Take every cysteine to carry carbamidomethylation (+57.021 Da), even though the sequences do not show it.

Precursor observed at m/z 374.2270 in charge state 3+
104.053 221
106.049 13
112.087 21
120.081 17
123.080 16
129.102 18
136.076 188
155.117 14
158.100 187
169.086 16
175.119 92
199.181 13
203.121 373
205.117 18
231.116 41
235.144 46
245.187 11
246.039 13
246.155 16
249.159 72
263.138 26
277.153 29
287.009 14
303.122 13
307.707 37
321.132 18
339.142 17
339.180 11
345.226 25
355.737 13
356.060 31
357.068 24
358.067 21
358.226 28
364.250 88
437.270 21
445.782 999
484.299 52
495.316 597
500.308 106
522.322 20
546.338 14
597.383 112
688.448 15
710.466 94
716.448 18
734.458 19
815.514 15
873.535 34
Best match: MVYLVRLAR
Confidence in the match: very strong, 99%
Calculated mass: 1119.6587 Da
Error: +0.4 ppm
Measured neutral mass: 1119.659 Da
Peak assignments:
  104.053 Imm-M
  112.087 Imm-R-NH3
  136.076 Imm-Y
  175.119 y1
  203.121 a2
  231.116 b2
  235.144 int(VY-CO)
  246.155 y2
  249.159 int(YL-CO)
  263.138 int(VY)
  277.153 int(YL)
  307.707 y5++
  355.737 y6-NH3++
  364.250 y6++
  437.270 y7-NH3++
  445.782 y7++
  495.316 y8++
  597.383 y5-NH3
  710.466 y6-NH3
  873.535 y7-NH3

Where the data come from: The specimen is from Homo sapiens. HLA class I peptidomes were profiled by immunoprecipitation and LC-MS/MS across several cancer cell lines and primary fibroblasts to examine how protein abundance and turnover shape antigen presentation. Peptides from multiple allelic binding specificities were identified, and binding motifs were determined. Experimental condition: strain: HCC1143; material: cells; extract: HLA class I bound peptides (immunoprecipitation); method: Q Exactive. Fragment ions were generated by HCD.